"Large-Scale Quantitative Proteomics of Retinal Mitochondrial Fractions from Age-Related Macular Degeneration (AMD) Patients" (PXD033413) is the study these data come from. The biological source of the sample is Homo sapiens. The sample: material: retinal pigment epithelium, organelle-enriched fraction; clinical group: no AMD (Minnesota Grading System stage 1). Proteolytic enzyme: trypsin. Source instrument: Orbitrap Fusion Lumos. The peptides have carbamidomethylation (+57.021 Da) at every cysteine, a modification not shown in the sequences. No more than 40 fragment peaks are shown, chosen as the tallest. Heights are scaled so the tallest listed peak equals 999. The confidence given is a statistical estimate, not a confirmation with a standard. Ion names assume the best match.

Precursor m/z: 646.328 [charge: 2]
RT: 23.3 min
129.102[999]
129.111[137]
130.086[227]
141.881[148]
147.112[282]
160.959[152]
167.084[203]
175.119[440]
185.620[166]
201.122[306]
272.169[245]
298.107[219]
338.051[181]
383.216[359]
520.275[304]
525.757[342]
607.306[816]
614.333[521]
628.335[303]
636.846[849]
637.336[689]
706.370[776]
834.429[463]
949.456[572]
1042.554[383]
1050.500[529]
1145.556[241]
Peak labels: {"175.119": "y(1) +R", "383.216": "y(3) +HA", "520.275": "y(4) +H", "607.306": "y(5) +S", "706.370": "y(6) +V", "834.429": "y(7) +Q", "949.456": "y(8) +D", "1050.500": "y(9) +T", "525.757": "y(9)++"}
Ranked matches:
* AGLTDQVSHHAR | 0.99
Modifications: none; Calculated mass: 1290.6429 Da; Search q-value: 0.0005; Taxon: Homo sapiens